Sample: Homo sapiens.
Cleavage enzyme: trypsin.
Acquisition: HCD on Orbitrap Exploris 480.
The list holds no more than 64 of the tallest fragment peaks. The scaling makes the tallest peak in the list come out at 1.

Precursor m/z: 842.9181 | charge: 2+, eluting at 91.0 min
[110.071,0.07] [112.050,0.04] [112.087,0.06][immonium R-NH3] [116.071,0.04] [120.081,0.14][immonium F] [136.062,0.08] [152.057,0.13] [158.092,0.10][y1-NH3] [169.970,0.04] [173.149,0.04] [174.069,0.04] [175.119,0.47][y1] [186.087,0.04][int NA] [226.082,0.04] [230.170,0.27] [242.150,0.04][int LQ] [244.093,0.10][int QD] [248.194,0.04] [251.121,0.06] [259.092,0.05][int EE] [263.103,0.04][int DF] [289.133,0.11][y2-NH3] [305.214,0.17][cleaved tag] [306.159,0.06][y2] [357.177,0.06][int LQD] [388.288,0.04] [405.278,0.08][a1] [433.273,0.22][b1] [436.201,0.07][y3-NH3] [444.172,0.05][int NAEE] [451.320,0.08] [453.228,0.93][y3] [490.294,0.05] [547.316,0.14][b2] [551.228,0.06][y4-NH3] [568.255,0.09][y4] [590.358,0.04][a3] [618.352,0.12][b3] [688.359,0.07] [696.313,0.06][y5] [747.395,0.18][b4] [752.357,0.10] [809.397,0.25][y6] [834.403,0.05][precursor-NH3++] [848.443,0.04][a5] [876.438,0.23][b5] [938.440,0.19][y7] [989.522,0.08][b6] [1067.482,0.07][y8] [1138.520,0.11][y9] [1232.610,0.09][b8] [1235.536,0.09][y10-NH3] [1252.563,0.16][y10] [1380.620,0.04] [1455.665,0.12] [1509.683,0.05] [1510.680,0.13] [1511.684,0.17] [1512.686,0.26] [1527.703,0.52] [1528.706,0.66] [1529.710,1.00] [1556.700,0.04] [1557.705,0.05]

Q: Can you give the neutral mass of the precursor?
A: 1683.822 Da. Working: subtract the proton mass 1.00728 from the m/z, then multiply by 2.

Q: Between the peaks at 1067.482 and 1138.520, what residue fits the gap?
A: Peak-to-peak difference 71.038; matches alanine (A), residue mass 71.037.

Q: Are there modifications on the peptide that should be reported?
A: Yes, the following: a TMTpro tag on the N-terminus.

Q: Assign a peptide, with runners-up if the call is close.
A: (+304.21)-QNAEELQDFMR, 0.99

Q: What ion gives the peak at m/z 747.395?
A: Peak m/z 747.395 -> b4: the first 4 residues (QNAE), charge 1+.

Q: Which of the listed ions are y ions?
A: y1, y2, y3, y4, y5, y6, y7, y8, y9 and y10.

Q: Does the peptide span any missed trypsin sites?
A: Zero missed sites.

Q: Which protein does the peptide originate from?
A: RNA polymerase II-associated protein 3 (RPAP3, Q9H6T3), residues 16 to 26.